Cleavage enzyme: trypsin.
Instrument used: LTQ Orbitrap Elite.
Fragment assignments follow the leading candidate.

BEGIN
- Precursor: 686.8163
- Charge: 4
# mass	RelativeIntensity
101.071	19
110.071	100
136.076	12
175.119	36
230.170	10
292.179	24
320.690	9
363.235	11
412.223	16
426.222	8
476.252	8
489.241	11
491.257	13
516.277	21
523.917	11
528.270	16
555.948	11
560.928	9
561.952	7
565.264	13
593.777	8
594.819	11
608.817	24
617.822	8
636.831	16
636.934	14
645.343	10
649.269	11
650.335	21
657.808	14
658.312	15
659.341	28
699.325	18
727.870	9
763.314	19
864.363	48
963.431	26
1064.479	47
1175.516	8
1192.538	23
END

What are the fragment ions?
101.07 immonium Q, 110.07 immonium H, 136.08 immonium Y, 175.12 y1, 230.17 tag ion, 292.18 b3-H3PO4^2+, 320.69 b4-H3PO4^2+, 426.22 b5^2+, 489.24 y4, 516.28 b7-H3PO4^2+, 560.93 b12^3+, 565.26 b7^2+, 593.78 b8^2+, 608.82 b9-H3PO4^2+, 649.27 y5, 657.81 b9^2+, 658.31 b9^2+ iso1, 659.34 b10-H3PO4^2+, 699.33 b16^3+, 727.87 b11-H3PO4^2+, 763.31 y6, 864.36 y7, 963.43 y8, 1064.48 y9, 1175.52 y10-NH3, 1192.54 y10

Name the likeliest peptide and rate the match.
1) (tmt)-RQS(ph)GLYDGQTHQTVTNC(cam)AQDR (prob. 99%)

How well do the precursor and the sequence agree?
Compared with the calculated m/z (686.8157), the error amounts to +0.9 ppm.

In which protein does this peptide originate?
Formin-binding protein 1 (Fnbp1, Q8R511), residues 494 to 514.